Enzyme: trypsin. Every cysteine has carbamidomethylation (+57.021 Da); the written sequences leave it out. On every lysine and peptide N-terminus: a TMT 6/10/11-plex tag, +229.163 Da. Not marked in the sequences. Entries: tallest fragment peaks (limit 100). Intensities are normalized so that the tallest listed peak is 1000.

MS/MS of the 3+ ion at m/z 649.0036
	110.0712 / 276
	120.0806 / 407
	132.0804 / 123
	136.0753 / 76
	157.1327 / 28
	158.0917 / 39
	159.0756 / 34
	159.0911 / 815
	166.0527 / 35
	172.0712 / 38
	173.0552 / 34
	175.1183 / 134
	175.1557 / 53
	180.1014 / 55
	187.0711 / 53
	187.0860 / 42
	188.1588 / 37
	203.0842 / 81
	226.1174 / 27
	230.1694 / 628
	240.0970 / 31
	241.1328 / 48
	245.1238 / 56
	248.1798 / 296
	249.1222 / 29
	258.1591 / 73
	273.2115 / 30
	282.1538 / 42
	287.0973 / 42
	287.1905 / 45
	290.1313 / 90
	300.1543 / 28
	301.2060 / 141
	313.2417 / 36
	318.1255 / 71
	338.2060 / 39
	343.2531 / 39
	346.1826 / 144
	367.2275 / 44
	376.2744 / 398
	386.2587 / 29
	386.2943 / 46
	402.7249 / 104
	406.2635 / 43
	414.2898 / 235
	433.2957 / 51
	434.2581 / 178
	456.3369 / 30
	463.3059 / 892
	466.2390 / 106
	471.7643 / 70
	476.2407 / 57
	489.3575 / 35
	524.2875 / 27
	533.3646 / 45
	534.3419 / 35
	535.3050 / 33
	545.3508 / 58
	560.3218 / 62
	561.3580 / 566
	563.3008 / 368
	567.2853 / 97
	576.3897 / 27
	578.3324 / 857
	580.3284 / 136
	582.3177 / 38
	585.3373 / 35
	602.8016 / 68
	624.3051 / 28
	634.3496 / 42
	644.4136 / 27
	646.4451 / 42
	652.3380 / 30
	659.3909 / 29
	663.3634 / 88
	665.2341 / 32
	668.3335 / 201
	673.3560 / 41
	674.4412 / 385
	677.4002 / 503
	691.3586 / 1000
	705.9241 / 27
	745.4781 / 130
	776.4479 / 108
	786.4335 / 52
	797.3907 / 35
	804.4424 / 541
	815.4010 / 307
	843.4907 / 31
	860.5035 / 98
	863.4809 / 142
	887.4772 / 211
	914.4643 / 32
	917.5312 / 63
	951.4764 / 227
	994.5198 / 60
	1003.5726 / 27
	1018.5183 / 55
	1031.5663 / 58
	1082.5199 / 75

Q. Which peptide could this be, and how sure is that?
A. GFEQLM[+15.9949]MWVDSK, very strong, 99%

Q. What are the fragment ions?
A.
376.2744: y1
463.3059: y2
578.3324: y3
677.4002: y4
863.4809: y5
994.5198: y6
287.1905: b1
434.2581: b2
563.3008: b3
691.3586: b4
804.4424: b5
951.4764: b6
1082.5199: b7
560.3218: y3-H2O
659.3909: y4-H2O
786.4335: b5-H2O
887.4772: b6-CH4SO
1018.5183: b7-CH4SO
406.2635: a2
535.3050: a3
663.3634: a4
776.4479: a5
290.1313: int(MW-CO)
318.1255: int(MW)
120.0806: immonium F
159.0911: immonium W
230.1694: whole tag

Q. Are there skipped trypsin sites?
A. None present.

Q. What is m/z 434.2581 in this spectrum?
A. The ion observed at m/z 434.2581 is b2. It represents the first 2 residues (GF), charge 1+.